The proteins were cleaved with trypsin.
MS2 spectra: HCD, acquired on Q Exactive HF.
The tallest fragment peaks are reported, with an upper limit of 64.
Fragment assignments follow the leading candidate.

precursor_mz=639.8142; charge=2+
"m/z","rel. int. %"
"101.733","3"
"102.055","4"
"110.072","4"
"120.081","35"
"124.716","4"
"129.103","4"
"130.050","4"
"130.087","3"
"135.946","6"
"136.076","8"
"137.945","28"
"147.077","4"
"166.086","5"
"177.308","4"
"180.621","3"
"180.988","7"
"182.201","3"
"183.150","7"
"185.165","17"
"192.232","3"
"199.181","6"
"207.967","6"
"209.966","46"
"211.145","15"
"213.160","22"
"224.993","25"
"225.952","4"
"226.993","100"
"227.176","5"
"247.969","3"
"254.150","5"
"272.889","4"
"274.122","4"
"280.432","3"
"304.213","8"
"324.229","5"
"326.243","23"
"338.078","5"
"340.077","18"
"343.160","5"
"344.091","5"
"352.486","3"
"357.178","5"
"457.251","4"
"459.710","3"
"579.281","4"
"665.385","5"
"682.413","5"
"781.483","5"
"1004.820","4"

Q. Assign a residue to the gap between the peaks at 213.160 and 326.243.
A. With a residue mass of 113.084, leucine or isoleucine (L/I) matches the gap of 113.083.

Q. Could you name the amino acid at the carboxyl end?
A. That is glycine (G).

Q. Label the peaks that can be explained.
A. 226.993 is y2 +UG, 340.077 is y3 +L, 213.160 is b2 +VL, 326.243 is b3 +L, 682.413 is b6 +IEN, 781.483 is b7 +V, 665.385 is b6-NH3, 185.165 is a2, 343.160 is internal-ENV, 357.178 is internal-IEN, 102.055 is Imm-E

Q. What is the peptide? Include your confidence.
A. VLLIENVASLUG [99%]

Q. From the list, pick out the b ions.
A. b2, b3, b6 and b7.